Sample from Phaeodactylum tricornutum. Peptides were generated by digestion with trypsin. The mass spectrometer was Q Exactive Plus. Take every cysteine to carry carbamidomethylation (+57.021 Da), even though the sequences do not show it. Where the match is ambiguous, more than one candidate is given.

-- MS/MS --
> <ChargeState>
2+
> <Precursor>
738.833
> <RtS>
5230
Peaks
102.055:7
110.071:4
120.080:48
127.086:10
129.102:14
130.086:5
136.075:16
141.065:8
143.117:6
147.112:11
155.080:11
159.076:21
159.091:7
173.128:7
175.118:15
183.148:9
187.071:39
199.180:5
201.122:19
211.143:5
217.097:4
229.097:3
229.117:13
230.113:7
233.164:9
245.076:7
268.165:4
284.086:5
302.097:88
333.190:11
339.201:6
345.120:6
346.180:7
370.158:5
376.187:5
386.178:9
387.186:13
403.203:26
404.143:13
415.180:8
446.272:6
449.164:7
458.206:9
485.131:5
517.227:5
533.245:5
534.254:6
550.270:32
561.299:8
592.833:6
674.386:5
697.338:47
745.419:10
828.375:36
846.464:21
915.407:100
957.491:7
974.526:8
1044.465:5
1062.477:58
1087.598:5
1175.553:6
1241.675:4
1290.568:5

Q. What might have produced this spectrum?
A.
1. GEDLFSMFFGGGGR (high)

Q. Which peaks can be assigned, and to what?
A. 175.118 [y1], 346.180 [y4], 403.203 [y5], 550.270 [y6], 697.338 [y7], 828.375 [y8], 915.407 [y9], 458.206 [y9++], 1062.477 [y10], 1175.553 [y11], 187.071 [b2], 302.097 [b3], 415.180 [b4], 386.178 [y5-NH3], 533.245 [y6-NH3], 1044.465 [y10-H2O], 284.086 [b3-H2O], 159.076 [a2], 387.186 [a4], 201.122 [internal-DL-CO], 229.117 [internal-DL], 245.076 [internal-ED], 376.187 [internal-DLF], 102.055 [E immonium], 120.080 [F immonium]

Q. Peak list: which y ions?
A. y1, y4, y5, y6, y7, y8, y9, y10 and y11.

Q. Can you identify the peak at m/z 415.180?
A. m/z 415.180 represents b4, namely the first 4 residues (GEDL), charge 1+.

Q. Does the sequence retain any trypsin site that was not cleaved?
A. Zero missed sites.